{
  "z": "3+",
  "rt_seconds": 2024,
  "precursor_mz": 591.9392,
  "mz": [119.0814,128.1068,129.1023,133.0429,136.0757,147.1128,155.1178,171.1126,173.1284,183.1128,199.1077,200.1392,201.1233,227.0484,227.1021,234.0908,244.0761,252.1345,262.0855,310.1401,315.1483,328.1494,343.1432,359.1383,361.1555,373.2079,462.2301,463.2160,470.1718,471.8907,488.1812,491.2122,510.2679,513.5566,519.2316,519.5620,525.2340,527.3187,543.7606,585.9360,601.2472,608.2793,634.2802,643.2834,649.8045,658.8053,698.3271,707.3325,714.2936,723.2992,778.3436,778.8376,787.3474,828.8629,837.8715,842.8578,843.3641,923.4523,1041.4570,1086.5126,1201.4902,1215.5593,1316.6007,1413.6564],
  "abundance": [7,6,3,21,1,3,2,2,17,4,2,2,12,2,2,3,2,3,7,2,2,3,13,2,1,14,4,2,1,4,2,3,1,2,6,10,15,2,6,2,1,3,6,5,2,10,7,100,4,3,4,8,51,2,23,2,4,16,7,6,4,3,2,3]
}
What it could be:
#1 VTC(cam)PTEYPC(cam)RHPEK (near certain)
Mods: carbamidomethylation on C3 and carbamidomethylation on C9
Molecular formula: C75H116N22O24S2
Monoisotopic mass: 1772.7974 Da
Precursor error: -0.9 ppm
Intensity explained: 83%
Bonds covered: 10 of 13
Protein's organism: Homo sapiens
Neutral mass: 1772.796 Da
Order taken from the database: P8-R10, P12-E13
What each peak is: 147.11 = y1, 373.21 = y3, 510.27 = y4, 923.45 = y7, 462.23 = y7 2+, 1086.51 = y8, 543.76 = y8 2+, 1215.56 = y9, 608.28 = y9 2+, 1316.60 = y10, 658.81 = y10 2+, 1413.66 = y11, 707.33 = y11 2+, 471.89 = y11 3+, 787.35 = y12 2+, 525.23 = y12 3+, 837.87 = y13 2+, 201.12 = b2, 361.16 = b3, 129.10 = y1-H2O, 649.80 = y10-H2O 2+, 698.33 = y11-H2O 2+, 778.34 = y12-H2O 2+, 778.84 = y12-NH3 2+, 828.86 = y13-H2O 2+, 183.11 = b2-H2O, 343.14 = b3-H2O, 173.13 = a2, 585.94 = p-H2O 3+, 171.11 = int PT-CO, 199.11 = int PT, 227.10 = int PE, 234.09 = int TC(cam)-CO, 244.08 = int TC(cam)-H2O, 262.09 = int TC(cam), 310.14 = int PTE-H2O, 328.15 = int PTE, 359.14 = int TC(cam)P, 488.18 = int C(cam)PTE, 491.21 = int PTEY, 133.04 = immonium C(cam), 136.08 = immonium Y

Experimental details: Source species: Homo sapiens. Protein cleavage by trypsin. Fragmentation mode: HCD.